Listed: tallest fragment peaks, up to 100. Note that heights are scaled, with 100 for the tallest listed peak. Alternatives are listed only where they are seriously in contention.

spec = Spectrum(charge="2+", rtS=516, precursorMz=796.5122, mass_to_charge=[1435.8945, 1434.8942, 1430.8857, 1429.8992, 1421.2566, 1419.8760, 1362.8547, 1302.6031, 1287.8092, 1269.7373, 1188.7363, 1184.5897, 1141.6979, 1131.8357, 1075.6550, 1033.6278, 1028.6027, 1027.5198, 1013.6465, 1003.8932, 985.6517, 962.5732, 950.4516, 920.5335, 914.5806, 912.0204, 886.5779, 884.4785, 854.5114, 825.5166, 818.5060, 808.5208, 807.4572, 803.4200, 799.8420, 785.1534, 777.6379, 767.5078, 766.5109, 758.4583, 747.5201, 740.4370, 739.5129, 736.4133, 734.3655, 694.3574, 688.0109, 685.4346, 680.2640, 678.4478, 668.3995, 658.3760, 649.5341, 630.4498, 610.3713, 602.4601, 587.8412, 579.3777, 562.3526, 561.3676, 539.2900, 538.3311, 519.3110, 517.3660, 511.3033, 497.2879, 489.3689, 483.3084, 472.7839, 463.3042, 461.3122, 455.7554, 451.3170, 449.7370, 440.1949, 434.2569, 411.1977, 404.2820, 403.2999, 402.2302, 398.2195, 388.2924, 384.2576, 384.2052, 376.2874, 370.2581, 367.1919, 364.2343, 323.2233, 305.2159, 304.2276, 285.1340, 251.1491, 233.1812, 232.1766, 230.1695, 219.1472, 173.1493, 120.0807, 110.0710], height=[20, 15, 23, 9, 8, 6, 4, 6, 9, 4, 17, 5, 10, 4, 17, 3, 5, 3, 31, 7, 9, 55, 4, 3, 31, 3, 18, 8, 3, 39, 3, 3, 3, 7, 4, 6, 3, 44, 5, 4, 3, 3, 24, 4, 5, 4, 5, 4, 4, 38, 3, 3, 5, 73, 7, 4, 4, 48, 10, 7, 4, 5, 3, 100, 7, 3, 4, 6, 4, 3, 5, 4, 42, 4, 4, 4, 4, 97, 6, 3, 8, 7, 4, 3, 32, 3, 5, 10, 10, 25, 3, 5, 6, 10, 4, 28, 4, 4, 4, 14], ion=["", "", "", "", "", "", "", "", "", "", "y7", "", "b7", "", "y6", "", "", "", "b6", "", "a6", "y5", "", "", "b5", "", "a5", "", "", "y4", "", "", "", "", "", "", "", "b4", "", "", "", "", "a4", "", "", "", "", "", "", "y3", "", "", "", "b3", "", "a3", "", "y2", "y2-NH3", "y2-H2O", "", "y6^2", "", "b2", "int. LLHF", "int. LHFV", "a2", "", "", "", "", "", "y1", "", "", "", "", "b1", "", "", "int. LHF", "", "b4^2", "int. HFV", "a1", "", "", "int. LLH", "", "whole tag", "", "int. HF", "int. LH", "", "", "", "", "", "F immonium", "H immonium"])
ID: [+304.2071]-VLLHFVQK[+304.2071] [0.99]
Mods: a TMTpro tag on the N-terminus and a TMTpro tag on K8; Precursor error: -0.5 ppm; Backbone bonds with an ion: 7 of 7; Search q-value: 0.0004; Protein: Prostamide/prostaglandin F synthase (PRXL2B, Q8TBF2); Protein positions: 158-165; Precursor neutral mass: 1591.010 Da

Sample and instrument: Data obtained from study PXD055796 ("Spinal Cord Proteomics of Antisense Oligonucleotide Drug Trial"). The sample is from Homo sapiens. Sample details: run type: fraction series; material: spinal cord tissue; extract: high-pH reversed-phase peptide fraction; fraction: 54. The enzyme used for digestion was trypsin. Instrument: Orbitrap Astral; fragmentation: HCD.